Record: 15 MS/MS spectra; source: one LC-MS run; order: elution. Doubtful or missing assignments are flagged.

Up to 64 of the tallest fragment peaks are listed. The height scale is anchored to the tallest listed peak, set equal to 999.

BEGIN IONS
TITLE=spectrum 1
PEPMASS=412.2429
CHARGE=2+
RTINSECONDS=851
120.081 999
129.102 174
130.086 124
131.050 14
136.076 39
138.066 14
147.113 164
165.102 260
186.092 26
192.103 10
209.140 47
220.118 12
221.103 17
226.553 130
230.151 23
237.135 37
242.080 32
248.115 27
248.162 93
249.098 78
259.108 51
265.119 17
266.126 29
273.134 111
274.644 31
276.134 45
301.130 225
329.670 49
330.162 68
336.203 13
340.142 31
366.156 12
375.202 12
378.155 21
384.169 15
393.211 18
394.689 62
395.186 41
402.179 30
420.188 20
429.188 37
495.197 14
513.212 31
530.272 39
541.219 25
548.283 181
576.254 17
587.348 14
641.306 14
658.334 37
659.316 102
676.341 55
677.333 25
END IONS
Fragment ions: no ion series assigned
ID: unidentified

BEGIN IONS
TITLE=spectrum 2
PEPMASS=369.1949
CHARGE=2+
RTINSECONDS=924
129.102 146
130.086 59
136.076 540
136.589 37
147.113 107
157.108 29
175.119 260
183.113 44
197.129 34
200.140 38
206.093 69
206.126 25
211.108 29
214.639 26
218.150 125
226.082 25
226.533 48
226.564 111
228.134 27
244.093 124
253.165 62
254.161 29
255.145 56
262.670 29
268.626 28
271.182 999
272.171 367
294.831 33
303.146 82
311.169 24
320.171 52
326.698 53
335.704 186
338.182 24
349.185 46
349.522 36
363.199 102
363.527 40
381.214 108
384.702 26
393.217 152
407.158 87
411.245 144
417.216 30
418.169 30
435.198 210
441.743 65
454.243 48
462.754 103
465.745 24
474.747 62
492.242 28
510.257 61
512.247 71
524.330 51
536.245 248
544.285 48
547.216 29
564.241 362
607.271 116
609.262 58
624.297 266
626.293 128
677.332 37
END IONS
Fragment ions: 147.113 = y1, 218.150 = y2, 381.214 = y3, 510.257 = y4, 228.134 = b3, 129.102 = y1-H2O, 130.086 = y1-NH3, 492.242 = y4-H2O, 200.140 = a3, 136.076 = imm Y
ID: GGIEYAK
P(correct): 50%
Could also be: none

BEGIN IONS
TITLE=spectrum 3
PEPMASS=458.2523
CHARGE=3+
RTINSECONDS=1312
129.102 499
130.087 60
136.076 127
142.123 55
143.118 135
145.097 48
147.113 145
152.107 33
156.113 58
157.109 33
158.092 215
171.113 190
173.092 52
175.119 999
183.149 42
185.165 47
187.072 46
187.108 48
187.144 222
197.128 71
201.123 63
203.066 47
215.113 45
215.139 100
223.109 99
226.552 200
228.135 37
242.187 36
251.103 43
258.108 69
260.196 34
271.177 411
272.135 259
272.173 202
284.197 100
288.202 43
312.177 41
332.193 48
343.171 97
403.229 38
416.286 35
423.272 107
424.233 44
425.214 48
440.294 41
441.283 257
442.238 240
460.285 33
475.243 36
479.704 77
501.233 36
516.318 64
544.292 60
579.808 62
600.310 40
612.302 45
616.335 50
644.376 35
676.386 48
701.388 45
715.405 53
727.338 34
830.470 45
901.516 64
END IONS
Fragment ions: 147.113 = y1, 332.193 = y3, 460.285 = y4, 830.470 = y7, 901.516 = y8, 544.292 = y10^2+, 579.808 = y11^2+, 215.139 = b2, 129.102 = y1-H2O, 130.087 = y1-NH3, 197.128 = b2-H2O, 187.144 = a2
ID: LTAGEAEQLKGQK
P(correct): 90%
Could also be: none

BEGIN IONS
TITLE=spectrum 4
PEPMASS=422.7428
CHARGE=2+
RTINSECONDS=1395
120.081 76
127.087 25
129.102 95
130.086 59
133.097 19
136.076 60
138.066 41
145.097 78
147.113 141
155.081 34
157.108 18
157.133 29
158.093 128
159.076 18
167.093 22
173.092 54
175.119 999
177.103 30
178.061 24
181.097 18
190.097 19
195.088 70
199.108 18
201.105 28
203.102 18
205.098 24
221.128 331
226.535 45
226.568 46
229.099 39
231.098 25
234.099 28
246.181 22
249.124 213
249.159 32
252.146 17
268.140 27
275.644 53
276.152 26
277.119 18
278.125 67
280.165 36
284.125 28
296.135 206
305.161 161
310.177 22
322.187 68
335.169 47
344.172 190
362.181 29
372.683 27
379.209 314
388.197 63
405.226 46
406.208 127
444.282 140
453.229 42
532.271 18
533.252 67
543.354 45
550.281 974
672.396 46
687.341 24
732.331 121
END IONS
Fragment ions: 147.113 = y1, 246.181 = y2, 444.282 = y4, 543.354 = y5, 672.396 = y6, 173.092 = b2, 129.102 = y1-H2O, 130.086 = y1-NH3, 155.081 = b2-H2O, 284.125 = b3-H2O, 145.097 = a2
ID: ATEVPTVK
P(correct): 85%
Could also be: none

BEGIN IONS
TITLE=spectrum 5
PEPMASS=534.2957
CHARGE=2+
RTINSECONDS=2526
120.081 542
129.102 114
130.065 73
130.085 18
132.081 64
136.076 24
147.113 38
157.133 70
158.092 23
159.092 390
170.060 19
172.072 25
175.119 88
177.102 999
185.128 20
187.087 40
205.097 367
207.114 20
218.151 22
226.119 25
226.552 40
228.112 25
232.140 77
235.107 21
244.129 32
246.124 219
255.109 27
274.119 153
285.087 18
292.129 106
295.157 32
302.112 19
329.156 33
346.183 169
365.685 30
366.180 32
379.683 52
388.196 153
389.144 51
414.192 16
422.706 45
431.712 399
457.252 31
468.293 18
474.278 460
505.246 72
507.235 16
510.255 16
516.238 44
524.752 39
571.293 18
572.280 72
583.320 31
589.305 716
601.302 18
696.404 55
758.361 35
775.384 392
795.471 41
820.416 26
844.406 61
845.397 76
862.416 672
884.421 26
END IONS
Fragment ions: 147.113 = y1, 218.151 = y2, 468.293 = y4, 583.320 = y5, 696.404 = y6, 795.471 = y7, 172.072 = b2, 129.102 = y1-H2O, 130.085 = y1-NH3, 255.109 = b3-H2O
ID: NGTVIDHIAK
P(correct): 85%
Could also be: none

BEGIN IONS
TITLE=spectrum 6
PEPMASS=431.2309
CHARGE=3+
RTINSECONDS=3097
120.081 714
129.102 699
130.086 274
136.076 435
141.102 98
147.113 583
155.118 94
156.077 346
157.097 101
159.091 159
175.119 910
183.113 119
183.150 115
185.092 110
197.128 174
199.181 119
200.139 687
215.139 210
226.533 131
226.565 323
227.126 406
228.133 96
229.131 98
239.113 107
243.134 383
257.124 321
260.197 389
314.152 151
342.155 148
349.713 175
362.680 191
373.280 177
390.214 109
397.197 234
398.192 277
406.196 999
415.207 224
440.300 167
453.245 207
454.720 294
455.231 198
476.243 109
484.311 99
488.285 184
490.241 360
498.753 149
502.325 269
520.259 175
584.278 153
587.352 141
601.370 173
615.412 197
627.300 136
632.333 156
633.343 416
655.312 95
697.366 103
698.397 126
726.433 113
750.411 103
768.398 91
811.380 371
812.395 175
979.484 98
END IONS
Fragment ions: 156.077 = y1, 257.124 = y2, 453.245 = y4, 227.126 = y4^2+, 342.155 = b3, 584.278 = b5, 697.366 = b6, 768.398 = b7, 239.113 = y2-H2O, 120.081 = imm F
ID: FGHIELAAPVTH
P(correct): 90%
Could also be: none

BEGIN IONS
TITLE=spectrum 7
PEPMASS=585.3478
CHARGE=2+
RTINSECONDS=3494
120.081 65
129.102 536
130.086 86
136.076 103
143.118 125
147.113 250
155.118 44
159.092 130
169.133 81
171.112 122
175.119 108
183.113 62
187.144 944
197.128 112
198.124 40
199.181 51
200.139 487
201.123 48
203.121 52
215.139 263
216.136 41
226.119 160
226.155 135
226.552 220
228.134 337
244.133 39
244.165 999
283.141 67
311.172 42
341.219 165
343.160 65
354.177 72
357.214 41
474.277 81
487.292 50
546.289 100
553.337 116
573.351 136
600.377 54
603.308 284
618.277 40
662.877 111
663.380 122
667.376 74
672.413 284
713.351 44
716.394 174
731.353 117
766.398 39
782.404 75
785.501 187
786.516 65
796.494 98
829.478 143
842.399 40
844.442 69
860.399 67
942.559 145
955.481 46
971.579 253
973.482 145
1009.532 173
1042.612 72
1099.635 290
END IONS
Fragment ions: 147.113 = y1, 546.289 = y6, 603.308 = y7, 716.394 = y8, 829.478 = y9, 942.559 = y10, 228.134 = b2, 341.219 = b3, 129.102 = y1-H2O, 130.086 = y1-NH3, 200.139 = a2, 343.160 = PTGS internal
ID: NIILIGPTGSGK
P(correct): 99%
Could also be: none

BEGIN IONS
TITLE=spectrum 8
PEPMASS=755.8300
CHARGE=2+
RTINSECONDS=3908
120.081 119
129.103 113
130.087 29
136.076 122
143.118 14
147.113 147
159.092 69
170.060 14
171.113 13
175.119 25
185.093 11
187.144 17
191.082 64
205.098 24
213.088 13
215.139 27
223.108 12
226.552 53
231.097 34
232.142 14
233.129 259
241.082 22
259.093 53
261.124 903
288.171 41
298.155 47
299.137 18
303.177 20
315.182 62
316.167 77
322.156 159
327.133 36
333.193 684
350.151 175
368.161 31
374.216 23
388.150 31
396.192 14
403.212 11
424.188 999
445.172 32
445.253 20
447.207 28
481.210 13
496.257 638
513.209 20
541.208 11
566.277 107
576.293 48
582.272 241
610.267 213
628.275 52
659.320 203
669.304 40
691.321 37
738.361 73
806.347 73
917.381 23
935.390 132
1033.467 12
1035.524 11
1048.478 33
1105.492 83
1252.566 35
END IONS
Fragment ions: 175.119 = y1, 232.142 = y2, 303.177 = y3, 374.216 = y4, 445.253 = y5, 576.293 = y6, 691.321 = y7, 806.347 = y8, 935.390 = y9, 1048.478 = y10, 1105.492 = y11, 1252.566 = y12, 259.093 = b2, 917.381 = y9-H2O, 241.082 = b2-H2O, 388.150 = b3-H2O, 445.172 = b4-H2O, 231.097 = a2, 120.081 = imm F
ID: EEFGLEDDMAAAGR
P(correct): 90%
Could also be: none

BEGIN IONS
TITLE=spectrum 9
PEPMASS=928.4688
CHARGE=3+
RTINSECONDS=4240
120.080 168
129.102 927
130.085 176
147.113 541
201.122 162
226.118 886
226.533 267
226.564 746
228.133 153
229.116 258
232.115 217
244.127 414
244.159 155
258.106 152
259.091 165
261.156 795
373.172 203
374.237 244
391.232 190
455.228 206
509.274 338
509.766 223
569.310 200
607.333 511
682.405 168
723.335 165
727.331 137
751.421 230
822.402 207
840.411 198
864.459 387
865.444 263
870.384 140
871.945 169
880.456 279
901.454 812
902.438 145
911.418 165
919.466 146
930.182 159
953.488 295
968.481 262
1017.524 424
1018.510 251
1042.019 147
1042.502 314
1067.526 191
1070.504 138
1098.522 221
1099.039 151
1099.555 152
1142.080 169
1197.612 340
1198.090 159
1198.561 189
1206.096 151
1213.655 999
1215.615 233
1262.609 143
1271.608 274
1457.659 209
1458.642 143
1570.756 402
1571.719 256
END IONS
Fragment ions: 147.113 = y1, 261.156 = y2, 374.237 = y3, 751.421 = y6, 1017.524 = y8, 509.274 = y8^2+, 1213.655 = y10, 607.333 = y10^2+, 968.481 = y17^2+, 1042.019 = y18^2+, 1142.080 = y20^2+, 880.456 = y23^3+, 244.127 = b3, 373.172 = b4, 1042.502 = b10, 1271.608 = b12, 1457.659 = b14, 1570.756 = b15, 1098.522 = b20^2+, 129.102 = y1-H2O, 130.085 = y1-NH3, 1197.612 = y21-NH3^2+, 226.118 = b3-H2O, 201.122 = SL internal, 228.133 = IN internal, 229.116 = VE internal, 258.106 = EQ internal, 120.080 = imm F
ID: GSVEQSLFGHTQEGIPVHEYTLINK
P(correct): 99%
Could also be: none

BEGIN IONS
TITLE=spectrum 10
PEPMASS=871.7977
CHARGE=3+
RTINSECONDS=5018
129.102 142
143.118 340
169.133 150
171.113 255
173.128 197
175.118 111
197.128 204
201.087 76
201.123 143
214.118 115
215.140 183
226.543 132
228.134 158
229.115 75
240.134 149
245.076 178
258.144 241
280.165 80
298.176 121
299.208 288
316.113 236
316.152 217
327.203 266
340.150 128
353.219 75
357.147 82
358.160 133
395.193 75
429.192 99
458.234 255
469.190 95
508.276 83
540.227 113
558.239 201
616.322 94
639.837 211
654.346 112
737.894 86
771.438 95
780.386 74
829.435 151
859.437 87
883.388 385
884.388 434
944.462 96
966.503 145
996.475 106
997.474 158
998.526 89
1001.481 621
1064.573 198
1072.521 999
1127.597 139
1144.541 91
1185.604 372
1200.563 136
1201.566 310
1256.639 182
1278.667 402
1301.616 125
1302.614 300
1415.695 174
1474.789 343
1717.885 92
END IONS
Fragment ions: 780.386 = y7, 1278.667 = y12, 639.837 = y12^2+, 1474.789 = y14, 737.894 = y14^2+, 1717.885 = y16, 859.437 = y16^2+, 966.503 = y18^2+, 1064.573 = y20^2+, 171.113 = b2, 258.144 = b3, 129.102 = y1-H2O, 240.134 = b3-H2O, 353.219 = b4-H2O, 143.118 = a2, 280.165 = PVT-H2O internal, 298.176 = PVT internal, 316.152 = SID internal, 654.346 = PVTINE internal
ID: GISIDPVTINEPVPSSVKDFANSVK
P(correct): 90%
Could also be: none

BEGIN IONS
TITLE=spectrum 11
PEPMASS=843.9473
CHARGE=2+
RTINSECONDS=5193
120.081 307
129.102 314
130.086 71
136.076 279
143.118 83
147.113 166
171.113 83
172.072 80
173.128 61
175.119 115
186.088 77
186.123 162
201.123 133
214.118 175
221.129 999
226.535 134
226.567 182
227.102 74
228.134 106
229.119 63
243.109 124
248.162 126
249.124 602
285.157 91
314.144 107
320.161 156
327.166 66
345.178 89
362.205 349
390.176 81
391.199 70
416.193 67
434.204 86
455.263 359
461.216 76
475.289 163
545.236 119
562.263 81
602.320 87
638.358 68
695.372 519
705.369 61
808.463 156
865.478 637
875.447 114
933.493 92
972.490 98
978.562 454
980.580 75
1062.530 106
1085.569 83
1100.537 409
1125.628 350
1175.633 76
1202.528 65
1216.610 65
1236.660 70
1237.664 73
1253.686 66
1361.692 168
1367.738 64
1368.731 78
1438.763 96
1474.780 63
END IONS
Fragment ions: 147.113 = y1, 248.162 = y2, 362.205 = y3, 475.289 = y4, 638.358 = y5, 695.372 = y6, 808.463 = y7, 865.478 = y8, 978.562 = y9, 1125.628 = y10, 1253.686 = y11, 1367.738 = y12, 1438.763 = y13, 249.124 = b2, 320.161 = b3, 434.204 = b4, 562.263 = b5, 129.102 = y1-H2O, 130.086 = y1-NH3, 345.178 = y3-NH3, 1236.660 = y11-NH3, 416.193 = b4-H2O, 545.236 = b5-NH3, 221.129 = a2, 143.118 = LG-CO internal, 171.113 = LG internal, 186.088 = AN internal, 228.134 = IN internal, 243.109 = NQ internal, 314.144 = ANQ internal, 390.176 = NQF internal, 391.199 = YIN internal, 461.216 = FANQ internal, 120.081 = imm F, 136.076 = imm Y, 1237.664 = y11-NH3 iso1, 1368.731 = y12 iso1
ID: TFANQFLGIGYINTK
P(correct): 99%
Could also be: none

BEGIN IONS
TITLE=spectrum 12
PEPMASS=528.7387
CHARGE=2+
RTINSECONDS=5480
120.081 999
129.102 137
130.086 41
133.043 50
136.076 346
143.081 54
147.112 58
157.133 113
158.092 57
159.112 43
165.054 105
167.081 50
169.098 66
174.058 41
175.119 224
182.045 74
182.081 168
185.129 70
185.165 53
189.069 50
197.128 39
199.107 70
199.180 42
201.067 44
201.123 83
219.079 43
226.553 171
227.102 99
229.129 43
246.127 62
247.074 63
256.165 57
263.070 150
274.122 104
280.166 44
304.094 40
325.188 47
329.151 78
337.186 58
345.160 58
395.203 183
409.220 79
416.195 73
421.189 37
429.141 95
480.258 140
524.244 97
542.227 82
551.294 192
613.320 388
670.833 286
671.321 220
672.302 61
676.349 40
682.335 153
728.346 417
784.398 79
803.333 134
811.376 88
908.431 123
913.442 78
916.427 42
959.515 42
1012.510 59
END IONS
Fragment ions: 182.081 = y1, 329.151 = y2, 263.070 = b2, 429.141 = b4-H2O, 542.227 = b5-H2O, 120.081 = imm F, 136.076 = imm Y
ID: DM(+15.99)PSIPAFY
P(correct): 50%
Could also be: none

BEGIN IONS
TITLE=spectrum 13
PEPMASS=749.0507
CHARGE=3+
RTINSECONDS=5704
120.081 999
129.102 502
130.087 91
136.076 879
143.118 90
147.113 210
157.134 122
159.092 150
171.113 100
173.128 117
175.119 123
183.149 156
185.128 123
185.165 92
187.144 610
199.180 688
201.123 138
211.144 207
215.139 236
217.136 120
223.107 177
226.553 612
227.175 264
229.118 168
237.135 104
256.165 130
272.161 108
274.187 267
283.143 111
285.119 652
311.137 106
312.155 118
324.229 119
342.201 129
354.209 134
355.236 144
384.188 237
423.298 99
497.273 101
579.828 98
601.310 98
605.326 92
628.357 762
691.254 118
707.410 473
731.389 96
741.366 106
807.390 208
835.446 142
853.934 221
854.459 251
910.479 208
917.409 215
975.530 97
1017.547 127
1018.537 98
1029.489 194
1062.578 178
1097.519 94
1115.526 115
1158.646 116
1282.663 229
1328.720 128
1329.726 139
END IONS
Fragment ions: 285.119 = y2, 384.188 = y3, 497.273 = y4, 707.410 = y6, 354.209 = y6^2+, 1017.547 = y8, 1328.720 = y11, 227.175 = b2, 342.201 = b3, 917.409 = b8, 1115.526 = b10, 1097.519 = b10-H2O, 199.180 = a2, 324.229 = PLI internal, 423.298 = PLIV internal, 120.081 = imm F, 136.076 = imm Y, 1329.726 = y11 iso1
ID: ILDYGM(+15.99)HAPTIYFPLIVHE
P(correct): 95%
Could also be: none

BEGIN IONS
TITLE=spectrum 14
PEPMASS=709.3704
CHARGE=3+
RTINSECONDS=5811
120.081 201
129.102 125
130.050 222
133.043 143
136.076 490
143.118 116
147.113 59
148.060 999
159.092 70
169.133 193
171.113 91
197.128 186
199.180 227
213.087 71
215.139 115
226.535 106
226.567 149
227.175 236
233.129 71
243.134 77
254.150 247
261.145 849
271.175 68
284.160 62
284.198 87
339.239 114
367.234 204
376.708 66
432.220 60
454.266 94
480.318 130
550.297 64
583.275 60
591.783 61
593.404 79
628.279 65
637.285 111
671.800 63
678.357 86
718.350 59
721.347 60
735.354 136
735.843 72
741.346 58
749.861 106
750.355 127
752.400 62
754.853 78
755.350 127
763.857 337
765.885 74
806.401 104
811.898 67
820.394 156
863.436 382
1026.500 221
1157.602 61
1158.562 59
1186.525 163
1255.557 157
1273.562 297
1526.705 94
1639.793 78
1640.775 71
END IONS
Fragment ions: 148.060 = y1, 261.145 = y2, 171.113 = b2, 284.198 = b3, 550.297 = b5, 678.357 = b7, 863.436 = b9, 432.220 = b9^2+, 1026.500 = b10, 1186.525 = b11, 1273.562 = b12, 637.285 = b12^2+, 1526.705 = b15, 763.857 = b15^2+, 1639.793 = b16, 820.394 = b16^2+, 130.050 = y1-H2O, 243.134 = y2-H2O, 1255.557 = b12-H2O, 628.279 = b12-H2O^2+, 754.853 = b15-H2O^2+, 755.350 = b15-NH3^2+, 143.118 = a2, 169.133 = PV-CO internal, 197.128 = PV internal, 199.180 = LI-CO internal, 227.175 = LI internal, 254.150 = PVG internal, 284.160 = SPV internal, 367.234 = PVGL internal, 480.318 = PVGLI internal, 593.404 = PVGLII internal, 133.043 = imm C(cam), 136.076 = imm Y
ID: LGLHEGAGQYC(+57.02)SPVGLIILE
P(correct): 99%
Could also be: none

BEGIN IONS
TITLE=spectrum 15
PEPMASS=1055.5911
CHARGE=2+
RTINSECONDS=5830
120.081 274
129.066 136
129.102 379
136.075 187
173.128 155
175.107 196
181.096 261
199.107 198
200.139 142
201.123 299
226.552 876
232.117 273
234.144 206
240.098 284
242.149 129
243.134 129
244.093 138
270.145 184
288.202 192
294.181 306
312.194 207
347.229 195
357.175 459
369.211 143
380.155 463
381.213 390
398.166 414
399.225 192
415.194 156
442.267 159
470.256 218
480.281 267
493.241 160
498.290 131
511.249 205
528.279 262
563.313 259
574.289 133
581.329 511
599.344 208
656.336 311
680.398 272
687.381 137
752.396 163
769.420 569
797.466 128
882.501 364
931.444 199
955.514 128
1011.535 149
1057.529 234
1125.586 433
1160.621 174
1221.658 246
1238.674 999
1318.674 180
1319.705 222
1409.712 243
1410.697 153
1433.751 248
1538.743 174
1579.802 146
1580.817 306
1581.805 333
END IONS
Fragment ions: 175.107 = y2, 415.194 = b4, 528.279 = b5, 656.336 = b6, 769.420 = b7, 882.501 = b8, 1011.535 = b9, 1125.586 = b10, 1238.674 = b11, 398.166 = b4-NH3, 511.249 = b5-NH3, 752.396 = b7-NH3, 1221.658 = b11-NH3, 294.181 = IPT-H2O internal, 312.194 = IPT internal, 357.175 = DIQ internal, 399.225 = PTLS internal, 498.290 = PTLSV internal, 599.344 = PTLSVT internal
ID: GNKDIQIIENIPTLSVTVVG
P(correct): 90%
Could also be: none

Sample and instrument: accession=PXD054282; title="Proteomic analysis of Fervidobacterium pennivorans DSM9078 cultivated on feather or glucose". The specimen is from Fervidobacterium pennivorans DSM 9078. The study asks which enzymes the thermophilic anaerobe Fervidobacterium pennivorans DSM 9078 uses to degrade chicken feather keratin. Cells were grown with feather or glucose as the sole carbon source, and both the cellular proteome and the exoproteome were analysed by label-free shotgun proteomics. Recorded for this sample: strain: DSM 9078; genome: CP003260. The proteins had been digested by trypsin. Spectra from Orbitrap Exploris 480.